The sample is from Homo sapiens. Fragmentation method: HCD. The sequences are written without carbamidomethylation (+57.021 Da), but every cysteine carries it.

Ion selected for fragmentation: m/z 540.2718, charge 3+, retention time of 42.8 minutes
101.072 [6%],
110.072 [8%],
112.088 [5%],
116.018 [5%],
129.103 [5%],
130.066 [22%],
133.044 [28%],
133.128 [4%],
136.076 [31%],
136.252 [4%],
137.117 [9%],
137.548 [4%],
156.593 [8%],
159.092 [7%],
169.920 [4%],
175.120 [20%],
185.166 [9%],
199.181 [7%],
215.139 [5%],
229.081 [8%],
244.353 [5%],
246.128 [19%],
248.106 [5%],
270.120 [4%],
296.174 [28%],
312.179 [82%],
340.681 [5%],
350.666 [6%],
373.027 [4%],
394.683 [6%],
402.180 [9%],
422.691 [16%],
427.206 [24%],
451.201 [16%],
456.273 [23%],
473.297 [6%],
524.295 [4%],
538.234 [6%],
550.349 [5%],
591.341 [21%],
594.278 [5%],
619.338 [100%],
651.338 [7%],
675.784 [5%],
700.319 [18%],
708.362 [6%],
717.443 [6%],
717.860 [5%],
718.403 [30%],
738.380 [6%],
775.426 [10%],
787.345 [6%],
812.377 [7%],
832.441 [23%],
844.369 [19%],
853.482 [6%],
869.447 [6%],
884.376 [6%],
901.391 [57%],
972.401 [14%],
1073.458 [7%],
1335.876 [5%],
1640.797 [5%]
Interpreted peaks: y1 (175.120), y2 (312.179), y2++ (156.593), y3 (427.206), y5 (700.319), y5++ (350.666), y6 (787.345), y7 (844.369), y7++ (422.691), y8 (901.391), y8++ (451.201), b3 (456.273), b4 (619.338), b5 (718.403), b6 (775.426), b7 (832.441), y8-NH3 (884.376), a4 (591.341), Imm-H (110.072), Imm-R-NH3 (112.088), Imm-C(cam) (133.044), Imm-Y (136.076), Imm-W (159.092)
Top hit: RLWYVGGSCLDHR [0.99]
Modifications: only the fixed ones
Elemental formula: C71H107N23O19S
Calculated monoisotopic mass: 1617.7834 Da
Cleavages seen: 9 of 12
Observed mass: 1617.794 Da
Stretches of unproven order: R1-W3, C9-L10